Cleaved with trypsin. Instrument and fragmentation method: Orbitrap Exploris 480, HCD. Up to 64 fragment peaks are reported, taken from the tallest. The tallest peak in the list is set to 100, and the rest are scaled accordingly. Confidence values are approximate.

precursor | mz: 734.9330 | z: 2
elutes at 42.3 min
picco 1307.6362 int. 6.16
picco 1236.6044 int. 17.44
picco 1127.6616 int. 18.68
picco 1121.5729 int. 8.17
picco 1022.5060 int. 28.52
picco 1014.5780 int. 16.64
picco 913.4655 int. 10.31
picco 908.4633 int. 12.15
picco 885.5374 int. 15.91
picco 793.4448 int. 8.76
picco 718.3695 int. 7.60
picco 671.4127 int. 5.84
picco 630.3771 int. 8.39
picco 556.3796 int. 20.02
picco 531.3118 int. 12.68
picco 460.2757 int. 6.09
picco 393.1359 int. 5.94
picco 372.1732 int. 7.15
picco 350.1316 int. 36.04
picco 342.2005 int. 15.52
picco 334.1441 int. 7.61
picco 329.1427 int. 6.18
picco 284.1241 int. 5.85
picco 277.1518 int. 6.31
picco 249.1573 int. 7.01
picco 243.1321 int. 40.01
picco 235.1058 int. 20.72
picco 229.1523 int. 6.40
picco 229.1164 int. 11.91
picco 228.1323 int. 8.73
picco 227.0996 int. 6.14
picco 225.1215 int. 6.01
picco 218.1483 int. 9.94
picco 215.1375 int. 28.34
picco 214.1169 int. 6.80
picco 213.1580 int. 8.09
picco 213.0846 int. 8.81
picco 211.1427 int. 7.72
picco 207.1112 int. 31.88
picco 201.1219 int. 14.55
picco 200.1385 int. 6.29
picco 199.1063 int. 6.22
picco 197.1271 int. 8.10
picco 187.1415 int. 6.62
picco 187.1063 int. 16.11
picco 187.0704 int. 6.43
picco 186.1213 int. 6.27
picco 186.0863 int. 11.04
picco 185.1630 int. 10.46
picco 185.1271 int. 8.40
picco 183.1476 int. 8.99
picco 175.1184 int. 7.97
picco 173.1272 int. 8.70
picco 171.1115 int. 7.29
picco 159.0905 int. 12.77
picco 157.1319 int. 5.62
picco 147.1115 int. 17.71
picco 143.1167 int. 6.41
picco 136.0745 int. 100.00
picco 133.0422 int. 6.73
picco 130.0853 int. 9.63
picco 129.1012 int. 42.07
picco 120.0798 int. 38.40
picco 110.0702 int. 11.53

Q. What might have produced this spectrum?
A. ELVLETIDPLKAK, 0.99

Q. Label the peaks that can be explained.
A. 147.1115 [y1 +K] | 218.1483 [y2 +A] | 556.3796 [y5 +PLK] | 671.4127 [y6 +D] | 885.5374 [y8 +TI] | 1014.5780 [y9 +E] | 1127.6616 [y10 +L] | 243.1321 [b2 +EL] | 342.2005 [b3 +V] | 129.1012 [y1-H2O] | 130.0853 [y1-NH3] | 200.1385 [y2-H2O] | 201.1219 [y2-NH3] | 225.1215 [b2-H2O] | 215.1375 [a2]

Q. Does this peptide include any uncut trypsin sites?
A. 1, located after K11.

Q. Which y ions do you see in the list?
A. y1, y2, y5, y6, y8, y9 and y10.

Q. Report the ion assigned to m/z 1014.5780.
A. Ion y9 is the peak at m/z 1014.5780: the last 9 residues (ETIDPLKAK), charge 1+.

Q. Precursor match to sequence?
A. The calculated value is m/z 734.9347, and the resulting error is -2.3 ppm.